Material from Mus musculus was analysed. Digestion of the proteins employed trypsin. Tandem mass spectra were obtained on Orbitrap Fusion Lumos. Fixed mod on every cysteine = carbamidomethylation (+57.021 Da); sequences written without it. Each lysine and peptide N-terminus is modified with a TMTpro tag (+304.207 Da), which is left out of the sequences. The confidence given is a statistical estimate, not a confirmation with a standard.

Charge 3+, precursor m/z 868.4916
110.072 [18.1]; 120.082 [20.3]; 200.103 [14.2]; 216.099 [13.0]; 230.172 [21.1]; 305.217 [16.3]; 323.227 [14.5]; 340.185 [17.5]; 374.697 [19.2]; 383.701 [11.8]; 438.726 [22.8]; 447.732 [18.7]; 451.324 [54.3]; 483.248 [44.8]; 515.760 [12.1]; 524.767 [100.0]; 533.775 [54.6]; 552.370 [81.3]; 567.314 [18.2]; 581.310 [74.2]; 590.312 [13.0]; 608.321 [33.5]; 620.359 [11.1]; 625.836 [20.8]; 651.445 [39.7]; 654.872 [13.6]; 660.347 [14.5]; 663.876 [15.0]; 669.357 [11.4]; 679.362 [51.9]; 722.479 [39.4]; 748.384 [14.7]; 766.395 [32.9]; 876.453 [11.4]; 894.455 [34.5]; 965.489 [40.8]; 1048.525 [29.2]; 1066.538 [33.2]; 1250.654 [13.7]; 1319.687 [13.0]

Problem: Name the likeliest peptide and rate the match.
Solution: {"TSDASQATLASVAQVFAVTK": "99%"}

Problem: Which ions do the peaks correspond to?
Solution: y2+ at 552.370, y1+ at 451.324, b4+ at 679.362, b7+ at 965.489, y3+ at 651.445, y4+ at 722.479, b6+ at 894.455, b3+ at 608.321, b8+ at 1066.538, b5+ at 766.395, b8-H2O+ at 1048.525, immonium F at 120.082, whole tag at 305.217, b5-H2O+ at 748.384, internal QA at 200.103, b10+ at 1250.654, b3-H2O+ at 590.312, b11-H2O+ at 1319.687, internal SQ at 216.099, b6-H2O+ at 876.453

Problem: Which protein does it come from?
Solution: Magnesium transporter MRS2 homolog, mitochondrial (Mrs2, Q5NCE8), residues 62 to 81.

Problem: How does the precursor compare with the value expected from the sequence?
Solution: Taking 868.4894 as the calculated m/z, the error equals +2.5 ppm.

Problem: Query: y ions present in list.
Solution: y1, y2, y3 and y4.